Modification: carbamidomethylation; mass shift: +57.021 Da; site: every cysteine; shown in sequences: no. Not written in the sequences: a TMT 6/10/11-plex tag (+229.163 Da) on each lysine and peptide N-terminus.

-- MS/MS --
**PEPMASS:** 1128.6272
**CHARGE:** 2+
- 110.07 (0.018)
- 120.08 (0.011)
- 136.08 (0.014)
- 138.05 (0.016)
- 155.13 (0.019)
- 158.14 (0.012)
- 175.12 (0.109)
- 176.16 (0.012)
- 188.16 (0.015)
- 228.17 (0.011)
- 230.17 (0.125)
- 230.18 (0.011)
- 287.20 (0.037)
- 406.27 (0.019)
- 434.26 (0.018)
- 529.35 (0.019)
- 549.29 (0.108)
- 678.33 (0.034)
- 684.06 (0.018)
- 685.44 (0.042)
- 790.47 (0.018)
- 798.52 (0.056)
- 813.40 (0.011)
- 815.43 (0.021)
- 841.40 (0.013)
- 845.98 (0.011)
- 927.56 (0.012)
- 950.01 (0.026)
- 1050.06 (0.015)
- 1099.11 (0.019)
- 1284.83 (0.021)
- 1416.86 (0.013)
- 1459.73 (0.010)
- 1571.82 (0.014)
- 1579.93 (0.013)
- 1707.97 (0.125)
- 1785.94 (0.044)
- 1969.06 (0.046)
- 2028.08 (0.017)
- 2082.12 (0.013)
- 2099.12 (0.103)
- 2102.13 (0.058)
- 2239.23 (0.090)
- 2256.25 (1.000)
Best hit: GFDEYMKELGVGIALR, very high, 99%
Formula: C97[13C]8H168N22[15N]2O28S
Calculated monoisotopic mass: 2255.2390 Da
Error: +0.4 ppm
Bonds covered: 12 of 15
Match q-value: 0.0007
Ion assignments: 120.08 (immonium F), 136.08 (immonium Y), 175.12 (y(1)), 230.17 (tag ion), 287.20 (b(1)), 406.27 (a(2)), 434.26 (b(2)), 529.35 (y(5)), 549.29 (b(3)), 678.33 (b(4)), 685.44 (y(7)), 798.52 (y(8)), 813.40 (a(5)), 841.40 (b(5)), 845.98 (y(13)-NH3^2+), 927.56 (y(9)), 1284.83 (y(10)), 1571.82 (b(9)), 1707.97 (y(13)), 1969.06 (b(14)), 2256.25 (precursor)

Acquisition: In terms of species, the sample is from Homo sapiens. Digested with trypsin. Instrument used: Q Exactive HF-X. Charge deconvolution was applied to those fragments whose charge was readable.